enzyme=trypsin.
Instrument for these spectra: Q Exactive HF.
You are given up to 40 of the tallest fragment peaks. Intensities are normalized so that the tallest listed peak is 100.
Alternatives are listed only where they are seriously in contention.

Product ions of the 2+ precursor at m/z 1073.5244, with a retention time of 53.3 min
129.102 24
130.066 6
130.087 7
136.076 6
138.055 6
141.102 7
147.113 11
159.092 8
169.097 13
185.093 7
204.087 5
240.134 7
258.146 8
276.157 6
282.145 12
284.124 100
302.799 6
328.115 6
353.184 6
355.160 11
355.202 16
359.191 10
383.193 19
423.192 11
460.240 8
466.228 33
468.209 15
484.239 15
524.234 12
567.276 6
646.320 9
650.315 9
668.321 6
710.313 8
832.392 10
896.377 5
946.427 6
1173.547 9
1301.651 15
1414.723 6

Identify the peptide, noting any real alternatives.
(+42.01)-AAPADVTIKNLNGEWTM(+15.99)EK (confidence 0.99)

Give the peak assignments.
147.113 -> y1+, 276.157 -> y2+, 423.192 -> y3+, 524.234 -> y4+, 710.313 -> y5+, 896.377 -> y7+, 185.093 -> b2+, 282.145 -> b3+, 353.184 -> b4+, 468.209 -> b5+, 567.276 -> b6+, 668.321 -> b7+, 129.102 -> y1-H2O+, 130.087 -> y1-NH3+, 258.146 -> y2-H2O+, 359.191 -> y3-CH4SO+, 460.240 -> y4-CH4SO+, 646.320 -> y5-CH4SO+, 946.427 -> y8-CH4SO+, 1173.547 -> y10-CH4SO+, 1301.651 -> y11-CH4SO+, 650.315 -> b7-H2O+, 240.134 -> int. APA, 284.124 -> int. PAD, 355.160 -> int. APAD, 383.193 -> int. PADV, 484.239 -> int. PADVT, 159.092 -> Imm-W

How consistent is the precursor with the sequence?
m/z (calc) = 1073.5279; error = -3.2 ppm.

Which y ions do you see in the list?
y1, y2, y3, y4, y5 and y7.

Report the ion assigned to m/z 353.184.
The peak at m/z 353.184 is the ion b4+, which here means the first 4 residues (AAPA), charge 1+.

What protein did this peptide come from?
Uncharacterized protein (ALT_5724, A0AAN4PLL0, Aspergillus lentulus), residues 2 to 20 (shared; other genes: 1).